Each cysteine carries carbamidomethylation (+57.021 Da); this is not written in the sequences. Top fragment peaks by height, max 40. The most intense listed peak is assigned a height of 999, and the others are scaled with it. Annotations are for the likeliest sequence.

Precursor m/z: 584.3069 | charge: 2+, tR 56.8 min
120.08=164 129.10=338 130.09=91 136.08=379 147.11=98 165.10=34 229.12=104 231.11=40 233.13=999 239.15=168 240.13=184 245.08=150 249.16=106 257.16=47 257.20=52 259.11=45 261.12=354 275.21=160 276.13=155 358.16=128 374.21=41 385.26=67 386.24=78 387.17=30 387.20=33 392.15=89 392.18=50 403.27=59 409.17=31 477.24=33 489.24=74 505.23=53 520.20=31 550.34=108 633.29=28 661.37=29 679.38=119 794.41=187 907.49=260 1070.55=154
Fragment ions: 120.08: Imm-F, 129.10: y1-H2O, 130.09: y1-NH3, 136.08: Imm-Y, 147.11: y1, 229.12: internal-LD, 233.13: a2, 245.08: internal-DE, 257.16: internal-QK, 257.20: y2-H2O, 261.12: b2, 275.21: y2, 276.13: internal-FQ, 358.16: internal-LDE, 374.21: b3, 385.26: y3-H2O, 386.24: y3-NH3, 392.15: internal-DEF, 392.18: internal-YLD, 403.27: y3, 489.24: b4, 505.23: internal-LDEF, 520.20: internal-DEFQ, 550.34: y4, 661.37: y5-H2O, 679.38: y5, 794.41: y6, 907.49: y7, 1070.55: y8
Proposed peptide: PYLDEFQKK
ID confidence: very strong, 99%
Mods: none
Precursor error: +1.8 ppm
Backbone bonds with an ion: 8 of 8
Observed mass: 1166.599 Da
Peptide ends: one end was not made by the enzyme

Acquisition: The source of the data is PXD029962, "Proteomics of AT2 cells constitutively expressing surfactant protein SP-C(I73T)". The sample analysed here came from Mus musculus. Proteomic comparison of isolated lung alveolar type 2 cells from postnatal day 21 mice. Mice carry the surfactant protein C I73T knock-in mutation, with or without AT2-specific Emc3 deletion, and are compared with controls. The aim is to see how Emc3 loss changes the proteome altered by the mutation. Recorded for this sample: strain: C57BL/6J; material: isolated lung alveolar type 2 cells; genotype: Sftpc I73T knock-in with Emc3 deletion in AT2 cells (I73T/CreERT;Emc3 flox/flox). Digestion: trypsin. The instrument was Q Exactive HF, and the fragmentation method was HCD.